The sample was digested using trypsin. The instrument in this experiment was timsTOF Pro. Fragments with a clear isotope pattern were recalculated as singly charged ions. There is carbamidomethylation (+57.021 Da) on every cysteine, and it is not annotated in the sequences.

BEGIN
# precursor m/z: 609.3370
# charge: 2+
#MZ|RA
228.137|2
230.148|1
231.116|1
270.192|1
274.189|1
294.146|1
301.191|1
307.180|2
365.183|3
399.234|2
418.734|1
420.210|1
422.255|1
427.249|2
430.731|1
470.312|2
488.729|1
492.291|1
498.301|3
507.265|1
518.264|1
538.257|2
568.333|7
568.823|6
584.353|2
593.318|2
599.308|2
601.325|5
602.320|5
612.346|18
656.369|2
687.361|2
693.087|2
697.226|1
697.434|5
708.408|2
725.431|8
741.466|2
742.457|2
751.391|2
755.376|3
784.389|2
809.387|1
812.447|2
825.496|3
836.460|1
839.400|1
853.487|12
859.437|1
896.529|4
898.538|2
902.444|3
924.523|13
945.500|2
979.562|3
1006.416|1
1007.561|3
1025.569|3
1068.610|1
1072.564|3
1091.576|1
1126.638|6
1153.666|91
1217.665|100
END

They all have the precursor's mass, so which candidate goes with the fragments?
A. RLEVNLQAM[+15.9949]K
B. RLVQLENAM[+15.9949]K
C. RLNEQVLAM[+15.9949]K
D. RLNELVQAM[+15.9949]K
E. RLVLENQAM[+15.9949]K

RLEVNLQAM[+15.9949]K (A). b and y ions matched to peaks: 10 for A, 6 for B, 6 for C, 7 for D and 7 for E.

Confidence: confident, 99%
Fragment annotation: 230.15 y2-CH4SO+, 270.19 b2+, 294.15 y2+, 365.18 y3+, 399.23 b3+, 418.73 b7-NH3++, 427.25 b7++, 498.30 b4+, 584.35 a5+, 612.35 b5+, 656.37 y6-CH4SO+, 697.43 a6+, 708.41 b6-NH3+, 725.43 b6+, 825.50 a7+, 836.46 b7-NH3+, 853.49 b7+, 896.53 a8+, 924.52 b8+, 1007.56 b9-CH4SO+, 1217.67 parent+